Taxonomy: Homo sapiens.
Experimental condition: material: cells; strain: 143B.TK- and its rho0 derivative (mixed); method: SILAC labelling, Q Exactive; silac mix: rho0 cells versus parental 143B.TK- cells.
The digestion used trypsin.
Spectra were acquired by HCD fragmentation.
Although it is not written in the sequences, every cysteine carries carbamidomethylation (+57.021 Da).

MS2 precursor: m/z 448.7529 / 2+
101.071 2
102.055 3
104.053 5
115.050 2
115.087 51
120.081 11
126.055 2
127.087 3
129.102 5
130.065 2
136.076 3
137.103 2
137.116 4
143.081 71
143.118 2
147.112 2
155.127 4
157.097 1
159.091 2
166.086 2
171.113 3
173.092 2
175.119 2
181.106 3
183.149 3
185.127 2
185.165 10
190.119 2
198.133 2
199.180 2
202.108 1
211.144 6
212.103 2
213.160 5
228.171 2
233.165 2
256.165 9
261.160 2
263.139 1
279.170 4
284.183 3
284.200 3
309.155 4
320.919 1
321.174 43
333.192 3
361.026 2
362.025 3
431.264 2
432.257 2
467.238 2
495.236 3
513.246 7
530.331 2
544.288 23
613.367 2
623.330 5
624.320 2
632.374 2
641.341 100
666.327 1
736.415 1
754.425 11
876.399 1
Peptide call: [Carbamyl]-VLPPNWK, 98%
Mods: carbamylation on the N-terminus | Chemical formula: C43H65N11O10 | Calculated mass: 895.4916 Da | Mass error: -0.4 ppm | Share of listed intensity explained: 73% | Cleavages seen: 5 of 6 | Neutral mass: 895.491 Da | Residues the ladder does not order: P4-N5
Assigned peaks: a1 115.087, y1-H2O 129.102, b1 143.081, y1 147.112, imm W 159.091, int(LP-CO) 183.149, int(LP) 211.144, int(PN) 212.103, a2 228.171, b2 256.165, int(PPN) 309.155, y5^2 321.174, y2 333.192, b4-H2O 432.257, int(PPNW) 495.236, y4 544.288, y5 641.341, y6 754.425